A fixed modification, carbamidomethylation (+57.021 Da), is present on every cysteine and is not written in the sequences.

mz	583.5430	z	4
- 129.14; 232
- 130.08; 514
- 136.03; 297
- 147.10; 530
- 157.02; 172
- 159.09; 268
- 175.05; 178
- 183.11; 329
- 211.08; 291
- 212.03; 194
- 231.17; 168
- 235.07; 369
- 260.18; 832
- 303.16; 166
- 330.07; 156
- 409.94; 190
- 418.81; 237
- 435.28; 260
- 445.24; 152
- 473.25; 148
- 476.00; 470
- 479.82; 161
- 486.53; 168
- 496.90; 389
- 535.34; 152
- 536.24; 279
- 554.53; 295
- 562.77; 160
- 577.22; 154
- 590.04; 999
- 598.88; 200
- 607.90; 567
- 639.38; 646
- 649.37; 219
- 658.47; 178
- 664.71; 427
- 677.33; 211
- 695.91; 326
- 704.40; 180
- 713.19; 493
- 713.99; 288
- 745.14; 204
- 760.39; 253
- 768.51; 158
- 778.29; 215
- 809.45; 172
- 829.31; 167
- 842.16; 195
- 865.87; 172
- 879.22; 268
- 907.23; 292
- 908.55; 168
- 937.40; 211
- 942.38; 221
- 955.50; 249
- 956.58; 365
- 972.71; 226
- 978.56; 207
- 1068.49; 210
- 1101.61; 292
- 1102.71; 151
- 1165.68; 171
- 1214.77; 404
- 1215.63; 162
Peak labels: y(1) 147.10; y(2) 260.18; y(6) 809.45; y(7) 972.71; y(8) 1101.61; y(9) 1214.77; y(9)²⁺ 607.90; y(10)²⁺ 664.71; y(11)²⁺ 713.19; y(11)³⁺ 476.00; b(5) 677.33; b(6) 778.29; b(7) 907.23; y(1)-H2O 129.14; y(4)-NH3 473.25; y(7)-NH3 955.50; b(6)-H2O 760.39; a(2) 235.07; a(5) 649.37; Y immonium 136.03; y(8) M+1 1102.71; y(9) M+1 1215.63
Peptide call: VYREETEPLLEYYRDDLK (prob. 99%)
Elemental formula: C105H159N25O35; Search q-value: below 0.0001; Protein's organism: Mycolicibacterium smegmatis; Measured neutral mass: 2330.143 Da; Stretches of unproven order: V1-E5, Y13-D16

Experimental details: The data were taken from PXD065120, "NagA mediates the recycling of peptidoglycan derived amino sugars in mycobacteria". Species sampled: Mycolicibacterium smegmatis. Recorded for this sample: material: whole cells; medium: Middlebrook 7H9; time: mid-exponential phase (OD600 0.8); genotype: nagA deletion mutant. Proteolysis was carried out with trypsin. Data acquired on Orbitrap Fusion. Low-resolution MS/MS; allow 0.5 m/z on fragment masses.